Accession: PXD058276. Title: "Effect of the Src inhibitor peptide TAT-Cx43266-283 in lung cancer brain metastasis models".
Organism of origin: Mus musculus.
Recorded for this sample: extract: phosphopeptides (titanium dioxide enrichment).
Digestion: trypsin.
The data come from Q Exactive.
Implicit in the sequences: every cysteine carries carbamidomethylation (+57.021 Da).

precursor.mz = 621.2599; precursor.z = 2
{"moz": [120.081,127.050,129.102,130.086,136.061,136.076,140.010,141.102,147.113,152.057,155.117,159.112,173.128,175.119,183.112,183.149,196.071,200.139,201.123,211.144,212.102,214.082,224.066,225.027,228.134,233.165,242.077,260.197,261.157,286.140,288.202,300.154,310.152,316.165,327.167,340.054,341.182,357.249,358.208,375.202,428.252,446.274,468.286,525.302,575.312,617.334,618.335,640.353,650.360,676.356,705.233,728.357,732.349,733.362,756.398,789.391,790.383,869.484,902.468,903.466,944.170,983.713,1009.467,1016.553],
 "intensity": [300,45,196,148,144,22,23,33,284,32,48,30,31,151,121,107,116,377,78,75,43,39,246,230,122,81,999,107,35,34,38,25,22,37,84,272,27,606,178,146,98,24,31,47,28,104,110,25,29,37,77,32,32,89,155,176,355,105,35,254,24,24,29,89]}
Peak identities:
y1: 147.113
y2: 260.197
y3: 357.249
y5: 617.334
y8: 902.468
b2: 225.027
b3: 340.054
y1-H2O: 129.102
y1-NH3: 130.086
y4-H2O: 468.286
b2-H3PO4: 127.050
b3-H3PO4: 242.077
a1: 140.010
int GDL: 286.140
Potential peptides:
1) S(+79.97)GDLGDMEPLK (very high)
Modifications: phosphorylation on S1 | Elemental formula: C48H81N12O22PS | Calculated monoisotopic mass: 1240.5047 Da | Mass error: +0.5 ppm | Share of listed intensity explained: 40% | Cleavages seen: 6 of 10 | Protein's organism: Mus musculus | Neutral mass: 1240.505 Da | Order not fixed by the main ion series: S1-G2, L4-D6, M7-E8